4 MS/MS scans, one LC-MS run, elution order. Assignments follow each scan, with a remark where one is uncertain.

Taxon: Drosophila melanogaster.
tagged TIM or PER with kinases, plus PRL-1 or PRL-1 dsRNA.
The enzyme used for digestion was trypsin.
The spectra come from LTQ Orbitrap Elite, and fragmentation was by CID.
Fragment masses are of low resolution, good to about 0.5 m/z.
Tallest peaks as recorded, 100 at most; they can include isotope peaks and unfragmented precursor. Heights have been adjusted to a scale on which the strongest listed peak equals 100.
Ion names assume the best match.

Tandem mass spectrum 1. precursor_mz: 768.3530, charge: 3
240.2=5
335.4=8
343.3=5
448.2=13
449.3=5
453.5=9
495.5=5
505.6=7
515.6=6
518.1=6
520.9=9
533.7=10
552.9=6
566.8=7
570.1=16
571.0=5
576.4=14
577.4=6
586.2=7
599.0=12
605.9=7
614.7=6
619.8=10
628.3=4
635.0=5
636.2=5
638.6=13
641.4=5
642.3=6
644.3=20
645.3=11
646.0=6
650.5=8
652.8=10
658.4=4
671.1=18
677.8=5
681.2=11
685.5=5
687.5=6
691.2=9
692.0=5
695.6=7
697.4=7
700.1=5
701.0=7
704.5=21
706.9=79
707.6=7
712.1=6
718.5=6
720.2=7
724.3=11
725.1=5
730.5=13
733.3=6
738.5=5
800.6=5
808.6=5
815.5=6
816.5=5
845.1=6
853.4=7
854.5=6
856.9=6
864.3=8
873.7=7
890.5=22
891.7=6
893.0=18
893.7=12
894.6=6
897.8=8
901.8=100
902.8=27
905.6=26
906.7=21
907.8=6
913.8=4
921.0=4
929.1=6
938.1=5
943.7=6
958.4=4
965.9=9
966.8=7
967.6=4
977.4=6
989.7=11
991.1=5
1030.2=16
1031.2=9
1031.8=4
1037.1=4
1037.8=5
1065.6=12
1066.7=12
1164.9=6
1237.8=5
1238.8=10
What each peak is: 335.4 = y2 +C(+57.02)R | 448.2 = y3 +I | 576.4 = y4 +Q | 704.5 = y5 +Q | 890.5 = y6 +E(+57.02) | 989.7 = y7 +V | 901.8 = y15^2 | 965.9 = y16^2 +K | 644.3 = y16^3 | 1030.2 = y17^2 +E | 730.5 = y18^3 +E | 706.9 = b13^2 | 449.3 = y3 iso1 | 577.4 = y4 iso1 | 891.7 = y6 iso1
Sequences that fit: {"DEEKPRPSGTGC(+57.02)VE(+57.02)QQIC(+57.02)R": "good, 90%"}
Modifications: carbamidomethylation on C12, carbamidomethylation on E14 and carbamidomethylation on C18
Calculated monoisotopic mass: 2302.0430 Da
Error: -2.5 ppm
Matched intensity: 34%
Bond coverage: 10 of 18

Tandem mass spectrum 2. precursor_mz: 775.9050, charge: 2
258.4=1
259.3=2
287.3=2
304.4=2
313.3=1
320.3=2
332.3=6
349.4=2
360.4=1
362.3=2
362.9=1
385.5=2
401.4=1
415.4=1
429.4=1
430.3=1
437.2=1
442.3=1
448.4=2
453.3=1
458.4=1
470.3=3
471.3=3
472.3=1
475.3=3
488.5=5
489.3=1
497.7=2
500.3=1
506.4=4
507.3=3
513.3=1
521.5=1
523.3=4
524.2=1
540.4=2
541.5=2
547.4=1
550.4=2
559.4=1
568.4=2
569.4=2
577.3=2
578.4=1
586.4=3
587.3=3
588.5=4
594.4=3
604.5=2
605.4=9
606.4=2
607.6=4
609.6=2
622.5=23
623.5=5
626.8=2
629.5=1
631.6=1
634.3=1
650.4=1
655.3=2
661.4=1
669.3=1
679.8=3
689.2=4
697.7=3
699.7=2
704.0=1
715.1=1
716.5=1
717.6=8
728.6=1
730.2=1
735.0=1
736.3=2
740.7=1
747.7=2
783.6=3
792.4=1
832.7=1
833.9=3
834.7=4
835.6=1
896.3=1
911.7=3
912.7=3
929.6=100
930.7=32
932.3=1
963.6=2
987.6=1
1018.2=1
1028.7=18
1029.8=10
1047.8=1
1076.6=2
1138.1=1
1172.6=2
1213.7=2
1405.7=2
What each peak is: 362.3 = y3 +SQK | 475.3 = y4 +L | 588.5 = y5 +I | 717.6 = y6 +E | 929.6 = y8 +PD | 1028.7 = y9 +V | 1213.7 = y10 +K(+57.02) | 607.6 = y10^2 | 689.2 = y11^2 +Y | 523.3 = b4 | 622.5 = b5 +V | 1076.6 = b9 | 911.7 = y8-18 | 506.4 = b4-17 | 605.4 = b5-17 | 594.4 = a5 | 524.2 = b4 iso1 | 606.4 = b5-17 iso1 | 623.5 = b5 iso1 | 930.7 = y8 iso1 | 1029.8 = y9 iso1
Sequences that fit: {"SSYK(+57.02)VPDEILSQK": "fair, 65%", "(+57.02)-SSYKVPDEILSQK": "speculative, 10%", "other": "speculative, 25%"}

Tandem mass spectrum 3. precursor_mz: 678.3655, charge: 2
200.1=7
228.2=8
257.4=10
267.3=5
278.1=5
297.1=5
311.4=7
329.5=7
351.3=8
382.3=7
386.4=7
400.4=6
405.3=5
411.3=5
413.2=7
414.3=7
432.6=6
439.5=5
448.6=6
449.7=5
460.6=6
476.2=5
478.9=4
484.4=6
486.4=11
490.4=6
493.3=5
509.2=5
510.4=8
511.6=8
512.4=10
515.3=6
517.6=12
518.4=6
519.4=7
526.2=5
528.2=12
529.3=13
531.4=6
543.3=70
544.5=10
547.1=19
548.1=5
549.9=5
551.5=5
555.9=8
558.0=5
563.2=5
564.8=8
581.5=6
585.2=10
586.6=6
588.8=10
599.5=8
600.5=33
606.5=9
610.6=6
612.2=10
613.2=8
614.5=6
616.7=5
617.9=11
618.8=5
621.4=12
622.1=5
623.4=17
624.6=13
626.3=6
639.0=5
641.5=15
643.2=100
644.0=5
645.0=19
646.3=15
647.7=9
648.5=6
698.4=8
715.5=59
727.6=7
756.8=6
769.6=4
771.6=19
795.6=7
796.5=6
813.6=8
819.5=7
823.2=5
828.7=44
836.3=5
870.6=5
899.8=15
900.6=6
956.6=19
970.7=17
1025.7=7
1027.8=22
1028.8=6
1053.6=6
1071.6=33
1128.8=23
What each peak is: 486.4 = y4 | 543.3 = y5 +G | 715.5 = y6 +D(+57.02) | 828.7 = y7 +I | 956.6 = y8 +Q | 1027.8 = y9 +A | 1128.8 = y10 +T | 621.4 = y11^2 +L | 228.2 = b2 +NL | 400.4 = b4 +TA | 528.2 = b5 +Q | 641.5 = b6 +I | 813.6 = b7 +D(+57.02) | 870.6 = b8 +G | 698.4 = y6-17 | 311.4 = b3-18 | 382.3 = b4-18 | 510.4 = b5-18 | 623.4 = b6-18 | 795.6 = b7-18 | 544.5 = y5 iso1 | 1028.8 = y9 iso1
Sequences that fit: {"NLTAQID(+57.02)GPTLR": "fair, 70%", "other": "speculative, 30%"}

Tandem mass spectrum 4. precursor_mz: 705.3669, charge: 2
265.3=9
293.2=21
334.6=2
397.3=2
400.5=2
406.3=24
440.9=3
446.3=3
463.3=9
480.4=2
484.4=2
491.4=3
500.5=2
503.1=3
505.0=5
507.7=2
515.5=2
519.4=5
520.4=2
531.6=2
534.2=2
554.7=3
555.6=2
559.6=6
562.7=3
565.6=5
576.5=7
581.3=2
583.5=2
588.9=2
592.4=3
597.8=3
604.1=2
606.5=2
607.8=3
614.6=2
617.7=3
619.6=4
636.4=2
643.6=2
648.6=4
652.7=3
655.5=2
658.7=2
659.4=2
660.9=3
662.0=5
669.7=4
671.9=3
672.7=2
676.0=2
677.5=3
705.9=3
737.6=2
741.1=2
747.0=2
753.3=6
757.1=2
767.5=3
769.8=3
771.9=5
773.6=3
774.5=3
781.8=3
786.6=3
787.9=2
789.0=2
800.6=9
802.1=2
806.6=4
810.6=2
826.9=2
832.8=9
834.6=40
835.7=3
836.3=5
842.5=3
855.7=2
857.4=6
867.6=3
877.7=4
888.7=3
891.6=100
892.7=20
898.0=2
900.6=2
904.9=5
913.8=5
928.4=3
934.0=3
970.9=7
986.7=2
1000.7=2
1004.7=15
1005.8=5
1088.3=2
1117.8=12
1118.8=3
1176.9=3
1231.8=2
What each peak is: 565.6 = y5 | 834.6 = y7 +PD(+57.02) | 891.6 = y8 +G | 1004.7 = y9 +I | 1117.8 = y10 +L | 293.2 = b2 +YE | 406.3 = b3 +L | 519.4 = b4 +I | 576.5 = b5 +G | 1176.9 = b10 | 986.7 = y9-18 | 655.5 = b6-18 | 265.3 = a2 | 491.4 = a4 | 520.4 = b4 iso1 | 835.7 = y7 iso1 | 892.7 = y8 iso1 | 1005.8 = y9 iso1 | 1118.8 = y10 iso1
Sequences that fit: {"YELIGPD(+57.02)AFISK": "fair, 70%", "other": "speculative, 30%"}